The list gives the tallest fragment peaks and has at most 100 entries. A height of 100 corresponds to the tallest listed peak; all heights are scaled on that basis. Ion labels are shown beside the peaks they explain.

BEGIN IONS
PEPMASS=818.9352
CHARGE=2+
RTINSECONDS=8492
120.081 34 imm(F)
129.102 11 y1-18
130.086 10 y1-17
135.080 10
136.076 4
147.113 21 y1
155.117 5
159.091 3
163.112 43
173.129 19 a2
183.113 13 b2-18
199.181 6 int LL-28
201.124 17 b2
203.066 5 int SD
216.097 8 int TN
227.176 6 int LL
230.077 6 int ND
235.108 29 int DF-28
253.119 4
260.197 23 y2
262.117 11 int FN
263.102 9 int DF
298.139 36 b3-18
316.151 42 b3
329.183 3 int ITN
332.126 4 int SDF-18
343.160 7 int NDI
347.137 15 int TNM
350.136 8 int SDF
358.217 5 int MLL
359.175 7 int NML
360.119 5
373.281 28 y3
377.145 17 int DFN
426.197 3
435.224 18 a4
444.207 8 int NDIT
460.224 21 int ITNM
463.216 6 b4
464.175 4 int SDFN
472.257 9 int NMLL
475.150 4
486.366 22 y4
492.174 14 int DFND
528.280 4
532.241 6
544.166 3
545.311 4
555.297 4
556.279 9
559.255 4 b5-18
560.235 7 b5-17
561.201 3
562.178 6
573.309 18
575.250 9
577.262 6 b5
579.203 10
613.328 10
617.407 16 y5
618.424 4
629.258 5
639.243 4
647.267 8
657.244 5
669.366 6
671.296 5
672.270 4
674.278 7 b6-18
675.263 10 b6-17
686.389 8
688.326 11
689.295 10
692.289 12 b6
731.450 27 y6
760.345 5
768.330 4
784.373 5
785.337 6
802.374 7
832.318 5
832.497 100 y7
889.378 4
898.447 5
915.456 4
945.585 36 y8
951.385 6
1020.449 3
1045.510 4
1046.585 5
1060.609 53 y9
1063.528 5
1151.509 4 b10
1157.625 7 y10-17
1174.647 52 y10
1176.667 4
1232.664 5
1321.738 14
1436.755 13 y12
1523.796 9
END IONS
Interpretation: LSDFNDITNMLLLK (very high)
PTMs: none; Molecular formula: C73H121N17O23S; Theoretical neutral mass: 1635.8542 Da; Mass error: +1.0 ppm; Bond coverage: 12 of 13; Protein match: DNA-dependent protein kinase catalytic subunit (PRKDC, P78527); Protein positions: 3656-3669

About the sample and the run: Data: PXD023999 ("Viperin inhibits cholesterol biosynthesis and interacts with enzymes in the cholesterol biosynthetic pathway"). The sample was obtained from Homo sapiens. Sample conditions: strain: HEK293T; material: cells; genotype: 3x-FLAG empty vector; treatment: anti-FLAG pull-down; extract: anti-FLAG immunoprecipitation. Protease for the digest: trypsin. The instrument in this experiment was Orbitrap Fusion; ions were fragmented by HCD.